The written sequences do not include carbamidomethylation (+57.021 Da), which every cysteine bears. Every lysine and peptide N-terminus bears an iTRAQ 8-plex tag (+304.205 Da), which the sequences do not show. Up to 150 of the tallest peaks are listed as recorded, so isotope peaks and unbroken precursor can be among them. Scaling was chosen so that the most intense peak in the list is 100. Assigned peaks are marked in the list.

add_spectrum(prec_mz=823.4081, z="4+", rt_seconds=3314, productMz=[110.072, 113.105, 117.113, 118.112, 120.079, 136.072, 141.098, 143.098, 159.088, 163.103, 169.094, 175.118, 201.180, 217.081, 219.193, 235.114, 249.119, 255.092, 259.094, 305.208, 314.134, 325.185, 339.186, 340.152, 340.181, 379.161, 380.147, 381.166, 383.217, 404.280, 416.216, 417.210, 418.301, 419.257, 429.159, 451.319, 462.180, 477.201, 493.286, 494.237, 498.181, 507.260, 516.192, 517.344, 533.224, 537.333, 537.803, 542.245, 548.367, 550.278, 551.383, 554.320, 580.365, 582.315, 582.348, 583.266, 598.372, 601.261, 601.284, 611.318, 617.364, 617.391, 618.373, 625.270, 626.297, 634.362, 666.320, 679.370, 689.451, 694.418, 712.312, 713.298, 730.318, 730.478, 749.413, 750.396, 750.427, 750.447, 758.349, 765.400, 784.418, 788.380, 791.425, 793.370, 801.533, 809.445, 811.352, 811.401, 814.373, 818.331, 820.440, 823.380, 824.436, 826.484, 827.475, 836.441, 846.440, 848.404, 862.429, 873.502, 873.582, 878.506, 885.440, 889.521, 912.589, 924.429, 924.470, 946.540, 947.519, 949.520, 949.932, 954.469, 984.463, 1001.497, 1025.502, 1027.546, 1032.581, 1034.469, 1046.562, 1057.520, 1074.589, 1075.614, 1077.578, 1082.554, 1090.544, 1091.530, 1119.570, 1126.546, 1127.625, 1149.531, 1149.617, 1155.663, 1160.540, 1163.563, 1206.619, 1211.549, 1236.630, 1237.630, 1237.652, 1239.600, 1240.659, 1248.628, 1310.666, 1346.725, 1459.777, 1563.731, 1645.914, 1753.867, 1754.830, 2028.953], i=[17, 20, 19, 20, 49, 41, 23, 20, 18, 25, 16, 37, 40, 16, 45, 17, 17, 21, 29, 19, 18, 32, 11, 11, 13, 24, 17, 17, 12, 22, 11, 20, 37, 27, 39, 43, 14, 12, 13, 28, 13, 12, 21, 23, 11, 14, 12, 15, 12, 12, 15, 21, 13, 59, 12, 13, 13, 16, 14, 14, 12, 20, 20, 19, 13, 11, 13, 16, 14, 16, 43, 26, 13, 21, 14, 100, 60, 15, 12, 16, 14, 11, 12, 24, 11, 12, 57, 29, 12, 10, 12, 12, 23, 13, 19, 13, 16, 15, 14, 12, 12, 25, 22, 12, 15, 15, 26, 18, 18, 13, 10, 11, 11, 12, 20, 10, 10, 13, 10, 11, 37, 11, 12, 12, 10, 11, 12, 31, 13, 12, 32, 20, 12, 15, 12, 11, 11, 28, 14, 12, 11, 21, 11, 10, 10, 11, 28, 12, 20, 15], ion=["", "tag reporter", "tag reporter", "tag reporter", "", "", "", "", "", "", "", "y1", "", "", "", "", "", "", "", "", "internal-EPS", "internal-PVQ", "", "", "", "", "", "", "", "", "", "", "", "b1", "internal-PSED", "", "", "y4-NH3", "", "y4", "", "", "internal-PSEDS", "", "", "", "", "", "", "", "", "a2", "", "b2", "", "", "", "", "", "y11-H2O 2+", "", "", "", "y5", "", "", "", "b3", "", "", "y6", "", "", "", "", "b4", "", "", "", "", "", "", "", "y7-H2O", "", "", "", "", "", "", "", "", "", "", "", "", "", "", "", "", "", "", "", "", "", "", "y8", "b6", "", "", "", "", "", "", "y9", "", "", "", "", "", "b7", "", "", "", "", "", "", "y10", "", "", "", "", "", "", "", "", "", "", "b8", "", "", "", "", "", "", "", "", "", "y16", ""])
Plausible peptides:
- NYPAPVQYAVEPSEDSITTLVSMGFDR, 99%
Modifications: only the fixed ones | Molecular formula: C139[13C]7H224N35[15N]O48S | Monoisotopic mass: 3289.6120 Da | Precursor error: -2.6 ppm | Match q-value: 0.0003 | Observed mass: 3289.603 Da | Order not fixed by the main ion series: P5-V6, A9-E11, P12-I17, L20-V21, G24-D26

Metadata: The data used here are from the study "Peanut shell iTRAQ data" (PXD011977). Derived from Arachis hypogaea. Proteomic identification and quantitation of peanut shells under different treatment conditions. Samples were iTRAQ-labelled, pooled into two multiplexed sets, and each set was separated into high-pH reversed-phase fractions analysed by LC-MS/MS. Conditions of this sample: run type: fraction series; material: shell; extract: high-pH reversed-phase peptide fraction; itraq channels: mixed treatment conditions. The peptides come from proteins digested with trypsin. For these measurements the instrument was TripleTOF 5600.